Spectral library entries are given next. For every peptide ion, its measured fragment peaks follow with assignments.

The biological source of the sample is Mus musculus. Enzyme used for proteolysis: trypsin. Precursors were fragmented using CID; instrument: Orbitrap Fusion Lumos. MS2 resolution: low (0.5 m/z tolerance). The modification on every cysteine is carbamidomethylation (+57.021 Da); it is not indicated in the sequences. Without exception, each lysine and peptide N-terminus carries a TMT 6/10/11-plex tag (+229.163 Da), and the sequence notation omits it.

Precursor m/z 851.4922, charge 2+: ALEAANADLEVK
273.1	32	?
300.1	20	?
301.1	91	b1
376.2	204	y1
386.3	29	a2
414.3	162	b2
475.3	248	y2
515.3	36	a3
526.3	32	?
543.3	341	b3
544.3	45	b3 isotope
586.3	38	?
604.4	114	y3
614.3	255	b4
615.3	22	b4 isotope
652.5	25	?
657.4	28	a5
670.2	22	?
685.3	222	b5
686.2	33	b5 isotope
700.8	25	?
717.4	599	y4
718.4	73	y4 isotope
737.2	31	?
743.3	999	?
771.6	24	?
772.6	69	?
773.6	23	?
774.5	25	?
781.9	21	?
791.4	34	?
797.3	347	?
798.3	24	?
799.4	165	b6
800.3	31	b6 isotope
811.4	26	?
815.6	62	?
819.3	34	?
820.2	29	?
825.0	27	?
827.7	24	?
828.7	37	?
829.5	36	?
830.5	69	?
832.5	155	y5
833.5	64	y5 isotope
842.6	212	precursor-H2O++
843.5	60	?
870.5	107	b7
885.4	21	?
897.2	33	?
903.5	113	y6
904.6	49	y6 isotope
944.8	20	?
968.5	26	b8-NH3
982.3	24	?
985.5	672	b8
986.4	92	b8 isotope
988.5	24	?
989.5	26	?
1000.4	34	?
1010.8	21	?
1017.6	216	y7
1018.7	33	y7 isotope
1028.4	24	?
1035.1	22	?
1036.1	42	?
1038.1	25	?
1059.8	25	?
1081.5	25	b9-NH3
1088.6	273	y8
1089.6	45	y8 isotope
1094.6	25	?
1098.5	111	b9
1099.6	36	b9 isotope
1114.6	42	?
1159.6	288	y9
1160.6	81	y9 isotope
1227.6	325	b10
1228.6	68	b10 isotope
1270.6	24	y10-H2O
1271.6	24	?
1288.7	237	y10
1289.6	37	y10 isotope
1309.6	24	b11-NH3
1326.6	225	b11
1327.7	57	b11 isotope
1344.6	29	?
1401.7	131	y11
1402.7	39	y11 isotope
1472.8	103	?
1526.9	37	?
1527.8	32	?
1529.7	29	?
1543.8	150	?
1544.8	186	?
1545.8	55	?
1546.8	110	?
1547.8	139	?
1548.8	32	?
Certainty: 99%

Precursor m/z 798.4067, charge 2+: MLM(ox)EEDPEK
361.2	12	?
376.2	50	y1
474.3	18	?
601.4	17	?
602.4	378	y3
603.4	42	?
695.8	13	?
699.4	15	?
704.4	24	?
706.5	50	?
707.6	11	?
717.4	33	y4
723.5	17	?
734.4	123	?
738.4	15	?
741.5	21	?
743.6	12	?
744.7	16	?
746.5	12	?
750.3	17	?
753.3	13	?
754.3	15	?
755.5	28	?
757.4	24	?
758.1	17	?
761.8	15	?
762.8	11	?
764.3	25	?
765.5	25	?
766.5	999	?
768.4	15	?
770.5	46	?
771.6	32	?
776.7	64	?
777.4	62	?
778.2	17	?
780.3	151	?
781.4	10	?
782.4	13	?
784.3	11	?
786.3	11	?
789.4	35	precursor-H2O++
815.3	13	?
846.4	16	?
851.5	12	?
870.6	16	?
879.5	16	?
930.4	153	?
931.4	29	?
975.5	14	?
978.6	11	?
993.4	11	?
994.4	264	b6
995.4	45	b6 isotope
1012.6	12	?
1058.2	13	?
1122.5	10	?
1156.6	13	?
1220.4	20	b8
1235.6	11	?
1374.6	10	?
1437.6	12	?
1438.7	17	?
1439.7	12	?
1440.6	10	?
Certainty: 98%